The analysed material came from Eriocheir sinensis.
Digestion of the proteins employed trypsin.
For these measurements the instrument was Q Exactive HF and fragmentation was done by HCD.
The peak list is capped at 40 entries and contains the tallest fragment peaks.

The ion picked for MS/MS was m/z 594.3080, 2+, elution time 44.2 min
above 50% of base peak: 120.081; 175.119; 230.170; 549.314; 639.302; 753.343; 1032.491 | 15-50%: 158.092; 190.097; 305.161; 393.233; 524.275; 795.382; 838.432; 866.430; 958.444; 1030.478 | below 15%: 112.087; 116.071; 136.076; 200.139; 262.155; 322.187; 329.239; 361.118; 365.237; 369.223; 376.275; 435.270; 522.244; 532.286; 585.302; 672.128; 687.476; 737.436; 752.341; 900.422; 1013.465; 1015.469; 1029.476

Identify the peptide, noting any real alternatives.
  [TMT6plex]-YMDNIFR (0.99)

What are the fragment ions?
112.087 imm R-NH3, 120.081 imm F, 136.076 imm Y, 158.092 y1-NH3, 175.119 y1, 230.170 tag ion, 305.161 y2-NH3, 322.187 y2, 361.118 int MDN, 365.237 a1, 393.233 b1, 435.270 y3, 524.275 b2, 532.286 y4-NH3, 549.314 y4, 585.302 precursor-H2O++, 639.302 b3, 753.343 b4, 795.382 y6, 838.432 a5, 866.430 b5

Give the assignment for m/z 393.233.
For m/z 393.233, the assignment is b1: the first residue (Y), charge 1+.